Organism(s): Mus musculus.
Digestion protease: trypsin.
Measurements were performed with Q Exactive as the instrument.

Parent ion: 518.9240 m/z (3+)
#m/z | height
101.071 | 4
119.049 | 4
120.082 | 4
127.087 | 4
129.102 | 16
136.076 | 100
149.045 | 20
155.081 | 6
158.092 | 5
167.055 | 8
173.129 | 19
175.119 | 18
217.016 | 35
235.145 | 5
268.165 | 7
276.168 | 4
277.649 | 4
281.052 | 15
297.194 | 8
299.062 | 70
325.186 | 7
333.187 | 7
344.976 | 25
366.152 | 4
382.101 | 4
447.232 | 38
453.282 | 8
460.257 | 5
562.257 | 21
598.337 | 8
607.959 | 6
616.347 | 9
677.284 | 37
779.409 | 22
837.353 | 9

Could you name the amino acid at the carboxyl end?
Arginine, symbol R.

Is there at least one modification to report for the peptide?
None to report.

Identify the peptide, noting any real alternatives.
KGPGLYYVDDNGTR - very high, 99%

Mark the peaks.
{"int GP-CO": 127.087, "Y immonium": 136.076, "int GP": 155.081, "y1-NH3": 158.092, "y1": 175.119, "int PGL": 268.165, "y2": 276.168, "int GPGL": 325.186, "y3": 333.187, "y4": 447.232, "b5": 453.282, "y5": 562.257, "b6-H2O": 598.337, "b6": 616.347, "y6": 677.284, "b7": 779.409}

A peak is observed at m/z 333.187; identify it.
m/z 333.187 corresponds to y3, i.e. the last 3 residues (GTR), charge 1+.

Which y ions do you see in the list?
y1, y2, y3, y4, y5 and y6.